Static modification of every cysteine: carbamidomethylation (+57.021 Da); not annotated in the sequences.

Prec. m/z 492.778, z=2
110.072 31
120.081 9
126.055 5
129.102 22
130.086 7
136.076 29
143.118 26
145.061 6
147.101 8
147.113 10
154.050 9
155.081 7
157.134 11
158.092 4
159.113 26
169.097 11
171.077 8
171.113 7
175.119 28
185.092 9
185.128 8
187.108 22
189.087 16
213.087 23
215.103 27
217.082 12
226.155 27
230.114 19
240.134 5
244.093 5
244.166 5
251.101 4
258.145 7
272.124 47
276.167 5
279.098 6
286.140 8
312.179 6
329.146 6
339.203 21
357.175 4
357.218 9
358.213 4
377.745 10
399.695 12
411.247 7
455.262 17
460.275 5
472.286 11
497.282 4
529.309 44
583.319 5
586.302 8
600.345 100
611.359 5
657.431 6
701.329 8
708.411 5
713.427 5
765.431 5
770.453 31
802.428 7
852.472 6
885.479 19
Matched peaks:
y1 175.119
y2 276.167
y4 472.286
y5 529.309
y6 600.345
y7 713.427
y7^2+ 357.218
y8 770.453
y9 885.479
b2 215.103
b3 272.124
y1-NH3 158.092
y4-NH3 455.262
y6-NH3 583.319
a2 187.108
int(GI-CO) 143.118
int(GP) 155.081
int(IA-CO) 157.134
int(GI) 171.113
int(IA) 185.128
int(DGI) 286.140
int(IAGP) 339.203
int(DGIA) 357.175
Interpretation: VDGIAGPVTR
Assignment confidence: 0.99
Modified residues: none | Chemical formula: C42H73N13O14 | Monoisotopic mass: 983.5400 Da | Share of listed intensity explained: 52% | Backbone bonds with an ion: 8 of 9 | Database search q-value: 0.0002
Another precursor seems to contribute: SEYDESGPSIVHR, 3+, precursor 492.56. Ions: b2 217.082, y2 312.179, y3 411.247, y5 611.359, y6 708.411, y7 765.431, y8 852.472

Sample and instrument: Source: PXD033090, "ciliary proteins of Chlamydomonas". The sample was sourced from Chlamydomonas reinhardtii. The sample: strain: 21gr (CC-1690, mt+); genotype: wild type; material: cilia. Protease for the digest: trypsin. Data were collected with HCD fragmentation on Q Exactive HF.